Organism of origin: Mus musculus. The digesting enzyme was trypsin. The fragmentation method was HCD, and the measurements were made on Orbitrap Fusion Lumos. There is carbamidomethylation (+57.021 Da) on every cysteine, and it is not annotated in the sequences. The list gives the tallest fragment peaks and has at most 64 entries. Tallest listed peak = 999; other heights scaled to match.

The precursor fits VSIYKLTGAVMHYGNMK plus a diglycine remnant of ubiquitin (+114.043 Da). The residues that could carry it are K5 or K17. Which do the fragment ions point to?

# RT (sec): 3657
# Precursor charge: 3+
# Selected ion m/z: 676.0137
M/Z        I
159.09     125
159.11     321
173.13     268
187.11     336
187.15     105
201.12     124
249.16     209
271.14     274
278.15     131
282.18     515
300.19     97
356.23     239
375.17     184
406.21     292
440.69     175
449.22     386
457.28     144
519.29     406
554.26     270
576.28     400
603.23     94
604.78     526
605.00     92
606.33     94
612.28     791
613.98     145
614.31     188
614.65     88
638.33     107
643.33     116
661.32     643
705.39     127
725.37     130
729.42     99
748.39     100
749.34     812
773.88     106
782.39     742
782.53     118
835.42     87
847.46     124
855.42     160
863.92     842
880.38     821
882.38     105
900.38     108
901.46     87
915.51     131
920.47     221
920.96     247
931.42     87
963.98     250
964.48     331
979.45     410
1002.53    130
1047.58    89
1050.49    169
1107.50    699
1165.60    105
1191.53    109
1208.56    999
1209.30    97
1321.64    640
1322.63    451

K5 carries the modification: VSIYK[+114.0429]LTGAVMHYGNMK. y6 at 749.34, y7 at 880.38 and y11 at 1208.56 will fit K5 but will not fit K17.

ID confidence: near certain, 99%
Peaks accounted for: 159.11 -> a2; 173.13 -> internal-SI-CO; 187.11 -> b2; 201.12 -> internal-SI; 278.15 -> y2; 282.18 -> b3-H2O; 300.19 -> b3; 356.23 -> internal-K[+114.0429]L; 375.17 -> y6^2+; 406.21 -> internal-YK[+114.0429]; 440.69 -> y7^2+; 449.22 -> y4; 457.28 -> internal-K[+114.0429]LT; 519.29 -> internal-IYK[+114.0429]; 554.26 -> y10^2+; 576.28 -> y14^3+; 604.78 -> y11^2+; 606.33 -> internal-SIYK[+114.0429]; 612.28 -> y5; 613.98 -> y15^3+; 614.31 -> y15^3+ isotope; 661.32 -> y12^2+; 705.39 -> b5; 749.34 -> y6; 773.88 -> y13-NH3^2+; 782.39 -> y13^2+; 855.42 -> y14-NH3^2+; 863.92 -> y14^2+; 880.38 -> y7; 920.47 -> y15^2+; 963.98 -> y16^2+; 964.48 -> y16^2+ isotope; 979.45 -> y8; 1047.58 -> b9; 1050.49 -> y9; 1107.50 -> y10; 1191.53 -> y11-NH3; 1208.56 -> y11; 1321.64 -> y12